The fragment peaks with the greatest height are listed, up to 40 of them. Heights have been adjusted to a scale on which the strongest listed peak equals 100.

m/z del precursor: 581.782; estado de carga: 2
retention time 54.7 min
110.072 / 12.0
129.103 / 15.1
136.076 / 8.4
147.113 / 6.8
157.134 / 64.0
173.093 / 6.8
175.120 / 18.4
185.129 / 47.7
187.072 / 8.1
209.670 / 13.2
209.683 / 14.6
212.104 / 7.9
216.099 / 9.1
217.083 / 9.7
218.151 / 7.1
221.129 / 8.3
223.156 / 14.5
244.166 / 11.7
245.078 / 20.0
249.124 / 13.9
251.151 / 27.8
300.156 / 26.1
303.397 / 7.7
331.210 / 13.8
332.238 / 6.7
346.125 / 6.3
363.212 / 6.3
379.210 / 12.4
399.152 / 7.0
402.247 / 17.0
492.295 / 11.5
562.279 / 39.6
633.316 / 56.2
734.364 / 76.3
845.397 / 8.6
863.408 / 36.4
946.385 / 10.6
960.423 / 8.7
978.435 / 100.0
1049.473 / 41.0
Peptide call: LADETAC[Carbamidomethyl]AGVR (prob. 99%)
Modified residues: carbamidomethylation on C7
Matched intensity: 72%
Bonds covered: 9 of 10
Species: Drosophila melanogaster
Residues whose order the peaks leave open: G9-V10
Fragment annotation:
* 175.12 = y(1)
* 331.21 = y(3)
* 402.25 = y(4)
* 562.28 = y(5)
* 633.32 = y(6)
* 734.36 = y(7)
* 863.41 = y(8)
* 978.44 = y(9)
* 1049.47 = y(10)
* 185.13 = b(2)
* 300.16 = b(3)
* 845.40 = y(8)-H2O
* 960.42 = y(9)-H2O
* 157.13 = a(2)
* 173.09 = internal TA
* 187.07 = internal AD
* 217.08 = internal DE-CO
* 245.08 = internal DE
* 346.13 = internal DET

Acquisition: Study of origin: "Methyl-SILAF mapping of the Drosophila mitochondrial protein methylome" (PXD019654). The sample was sourced from Drosophila melanogaster. Proteins were subjected to digestion with trypsin. Fragmentation by HCD.